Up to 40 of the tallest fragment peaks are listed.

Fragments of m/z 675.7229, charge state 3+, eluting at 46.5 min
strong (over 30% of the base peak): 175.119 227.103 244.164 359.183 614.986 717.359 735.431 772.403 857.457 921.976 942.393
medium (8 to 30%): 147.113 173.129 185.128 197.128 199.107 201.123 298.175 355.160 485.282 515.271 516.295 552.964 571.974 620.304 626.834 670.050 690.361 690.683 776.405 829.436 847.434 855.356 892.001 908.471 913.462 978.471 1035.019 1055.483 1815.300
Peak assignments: 175.119 = y1 +R, 516.295 = y8 2+, 735.431 = y12 2+, 892.001 = y15 2+ +ANK, 670.050 = precursor-NH3 3+
Ranked matches:
#1 KNANKPLLDEIVPVYRR - high
Molecular formula: C91H153N27O25
Calculated mass: 2024.1531 Da
Precursor error: -3.1 ppm
Explained intensity: 10%
Bonds covered: 4 of 16
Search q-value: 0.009
From protein: Golgi resident protein GCP60 (ACBD3, Q9H3P7)
Location: 469-485
Neutral mass: 2024.147 Da

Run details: Sampled organism(s): Homo sapiens. The sample: strain: HEK293; material: cell lysate; extract: GFP-Trap affinity pull-down. Digest: trypsin. Note that the data were acquired on Q Exactive HF-X with HCD fragmentation.